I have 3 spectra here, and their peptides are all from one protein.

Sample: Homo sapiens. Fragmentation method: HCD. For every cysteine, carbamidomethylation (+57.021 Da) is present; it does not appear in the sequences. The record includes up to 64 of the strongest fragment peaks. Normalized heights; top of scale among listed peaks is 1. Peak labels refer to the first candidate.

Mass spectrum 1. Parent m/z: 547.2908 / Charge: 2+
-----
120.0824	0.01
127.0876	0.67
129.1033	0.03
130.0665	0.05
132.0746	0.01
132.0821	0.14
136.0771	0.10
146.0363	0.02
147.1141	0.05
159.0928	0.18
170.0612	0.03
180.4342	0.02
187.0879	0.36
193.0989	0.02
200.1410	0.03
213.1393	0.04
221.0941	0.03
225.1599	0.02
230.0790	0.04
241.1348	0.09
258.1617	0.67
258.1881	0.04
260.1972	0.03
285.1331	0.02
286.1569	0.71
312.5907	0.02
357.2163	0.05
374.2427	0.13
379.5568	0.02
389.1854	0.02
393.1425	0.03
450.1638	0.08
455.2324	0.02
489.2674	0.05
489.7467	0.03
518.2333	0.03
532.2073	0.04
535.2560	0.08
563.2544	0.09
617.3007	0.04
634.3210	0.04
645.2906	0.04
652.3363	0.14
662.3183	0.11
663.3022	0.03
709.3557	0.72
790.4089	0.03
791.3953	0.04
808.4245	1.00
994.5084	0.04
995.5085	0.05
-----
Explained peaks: y(1) (147.11), y(2) (260.20), y(3) (374.24), y(4) (489.27), y(5) (652.34), y(6) (709.36), y(7) (808.42), y(8) (994.51), b(2) (286.16), y(1)-18 (129.10), y(3)-17 (357.22), y(5)-18 (634.32), y(7)-18 (790.41), y(7)-17 (791.40), a(2) (258.16), int GY-28 (193.10), int GY (221.09), int DN (230.08), int YDN (393.14), int GYDN (450.16), Imm-Y (136.08), Imm-W (159.09), y(8) isotope (995.51)
Candidates, best first:
#1 VWVGYDNIK	almost certain

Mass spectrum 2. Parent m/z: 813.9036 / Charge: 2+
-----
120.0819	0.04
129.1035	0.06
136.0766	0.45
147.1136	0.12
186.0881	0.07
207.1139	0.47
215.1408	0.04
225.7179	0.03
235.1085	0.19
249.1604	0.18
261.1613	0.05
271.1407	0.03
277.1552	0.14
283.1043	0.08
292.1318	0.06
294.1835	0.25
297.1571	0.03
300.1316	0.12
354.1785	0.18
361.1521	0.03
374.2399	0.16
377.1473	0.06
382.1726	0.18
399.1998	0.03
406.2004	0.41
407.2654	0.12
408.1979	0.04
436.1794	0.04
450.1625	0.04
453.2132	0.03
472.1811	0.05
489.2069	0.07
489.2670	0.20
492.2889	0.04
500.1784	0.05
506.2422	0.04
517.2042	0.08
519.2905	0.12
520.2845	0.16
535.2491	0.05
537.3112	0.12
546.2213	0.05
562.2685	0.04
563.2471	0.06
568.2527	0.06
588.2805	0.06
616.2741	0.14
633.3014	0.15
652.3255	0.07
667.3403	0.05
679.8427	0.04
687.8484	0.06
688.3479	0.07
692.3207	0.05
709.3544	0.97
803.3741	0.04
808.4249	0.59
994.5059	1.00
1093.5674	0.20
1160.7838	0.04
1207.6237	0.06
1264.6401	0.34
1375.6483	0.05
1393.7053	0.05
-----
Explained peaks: y(1) (147.11), y(3) (374.24), y(4) (489.27), y(5) (652.33), y(6) (709.35), y(7) (808.42), y(8) (994.51), y(9) (1093.57), y(10) (1207.62), y(11) (1264.64), b(2) (235.11), b(6) (633.30), y(1)-18 (129.10), y(6)-17 (692.32), y(12)-17 (1375.65), y(12)-18^2 (687.85), y(12)-17^2 (688.35), b(5)-17 (517.20), b(6)-17 (616.27), a(2) (207.11), int QG (186.09), int GNV (271.14), int YQ (292.13), int QGN (300.13), int QGNV (399.20), int GYDN (450.16), int WVGY (506.24), Imm-Y (136.08)
Candidates, best first:
#1 AYQGNVWVGYDNIK	almost certain

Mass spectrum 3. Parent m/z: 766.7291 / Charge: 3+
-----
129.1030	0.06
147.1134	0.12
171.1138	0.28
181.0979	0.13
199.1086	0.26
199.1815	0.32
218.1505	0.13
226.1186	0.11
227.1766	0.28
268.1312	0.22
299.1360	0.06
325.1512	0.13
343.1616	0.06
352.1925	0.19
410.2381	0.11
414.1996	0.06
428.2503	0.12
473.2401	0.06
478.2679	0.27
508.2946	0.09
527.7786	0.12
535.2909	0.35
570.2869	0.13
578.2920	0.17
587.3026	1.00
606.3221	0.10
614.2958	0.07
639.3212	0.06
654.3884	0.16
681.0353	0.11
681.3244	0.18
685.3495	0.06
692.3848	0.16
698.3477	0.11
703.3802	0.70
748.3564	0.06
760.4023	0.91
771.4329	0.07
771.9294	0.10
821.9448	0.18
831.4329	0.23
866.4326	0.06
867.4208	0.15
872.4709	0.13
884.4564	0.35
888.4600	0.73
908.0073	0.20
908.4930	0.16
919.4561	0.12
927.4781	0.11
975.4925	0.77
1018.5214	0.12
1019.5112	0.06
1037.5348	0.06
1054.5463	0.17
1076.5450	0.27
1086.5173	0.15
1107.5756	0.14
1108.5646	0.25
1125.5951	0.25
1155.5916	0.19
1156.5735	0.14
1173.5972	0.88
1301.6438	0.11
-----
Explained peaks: y(1) (147.11), y(2) (218.15), y(4) (478.27), y(5) (535.29), y(6) (606.32), y(7) (703.38), y(7)^2 (352.19), y(8) (760.40), y(9) (831.43), y(10) (888.46), y(11) (975.49), y(12) (1076.55), y(13) (1173.60), y(13)^2 (587.30), y(15) (1301.64), b(2) (227.18), b(4) (428.25), b(9) (884.46), b(11) (1054.55), b(12) (1125.60), y(1)-18 (129.10), y(13)-18 (1155.59), y(13)-17 (1156.57), y(13)-18^2 (578.29), b(4)-18 (410.24), b(9)-18 (866.43), b(9)-17 (867.42), b(11)-17 (1037.53), b(12)-18 (1107.58), b(12)-17 (1108.56), a(2) (199.18), int GI (171.11), int PT-18 (181.10), int PT (199.11), int GAP (226.12), int SNP (299.14), int PTSG (343.16), int PTSGA (414.20), int PSNTGI (570.29)
Candidates, best first:
#1 ILSNPSNTGIGAPTSGAGPAGPYAK	highly likely

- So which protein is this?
  Acidic mammalian chitinase (CHIA, Q9BZP6).

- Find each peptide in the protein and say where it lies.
  ILSNPSNTGIGAPTSGAGPAGPYAK (272-296), AYQGNVWVGYDNIK (327-340), VWVGYDNIK (332-340).

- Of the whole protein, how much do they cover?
  Residue count: 39 covered of 476 total (8%).